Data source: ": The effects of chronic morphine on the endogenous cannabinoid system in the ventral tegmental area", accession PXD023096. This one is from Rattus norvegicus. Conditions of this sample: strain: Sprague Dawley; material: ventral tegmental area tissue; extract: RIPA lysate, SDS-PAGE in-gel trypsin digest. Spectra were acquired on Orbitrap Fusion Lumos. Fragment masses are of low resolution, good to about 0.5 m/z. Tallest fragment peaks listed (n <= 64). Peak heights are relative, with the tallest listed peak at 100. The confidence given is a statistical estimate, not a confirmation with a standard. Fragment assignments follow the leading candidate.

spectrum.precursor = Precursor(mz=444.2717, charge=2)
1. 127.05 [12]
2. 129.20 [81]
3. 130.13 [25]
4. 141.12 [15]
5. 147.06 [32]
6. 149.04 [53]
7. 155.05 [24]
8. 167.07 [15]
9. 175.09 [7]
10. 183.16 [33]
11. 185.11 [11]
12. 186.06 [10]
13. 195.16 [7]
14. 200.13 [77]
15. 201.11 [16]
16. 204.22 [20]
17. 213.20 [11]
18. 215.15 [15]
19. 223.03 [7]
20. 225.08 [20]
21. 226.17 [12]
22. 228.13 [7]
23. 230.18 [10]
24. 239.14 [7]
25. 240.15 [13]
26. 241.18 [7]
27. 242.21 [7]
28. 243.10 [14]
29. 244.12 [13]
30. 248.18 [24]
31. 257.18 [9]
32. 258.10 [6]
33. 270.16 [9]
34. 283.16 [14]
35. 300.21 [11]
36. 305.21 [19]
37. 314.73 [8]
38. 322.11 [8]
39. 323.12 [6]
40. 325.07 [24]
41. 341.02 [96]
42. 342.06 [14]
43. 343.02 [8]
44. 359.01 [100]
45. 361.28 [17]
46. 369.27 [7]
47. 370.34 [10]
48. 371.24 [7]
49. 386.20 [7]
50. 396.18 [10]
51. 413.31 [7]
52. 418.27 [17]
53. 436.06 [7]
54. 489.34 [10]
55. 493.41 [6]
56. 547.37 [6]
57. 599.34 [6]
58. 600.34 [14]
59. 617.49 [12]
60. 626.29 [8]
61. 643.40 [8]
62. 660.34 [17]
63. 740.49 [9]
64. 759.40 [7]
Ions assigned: {"147.06": "y1+", "418.27": "y3+", "489.34": "y4+", "617.49": "y6+", "759.40": "y8+", "200.13": "b2+", "129.20": "y1-H2O+", "599.34": "y6-H2O+", "600.34": "y6-NH3+", "183.16": "b2-NH3+", "325.07": "b4-NH3+", "243.10": "a3+", "300.21": "y2-NH3+ or y6-H2O++"}
Peptide call: KAAAGATK[Acetyl]K
Match confidence: secure, 98%
PTMs: acetylation on K8 | Formula: C38H70N12O12 | Theoretical neutral mass: 886.5236 Da | Bonds covered: 6 of 8 | Order not shown by the fragments: A4-G5, T7-K8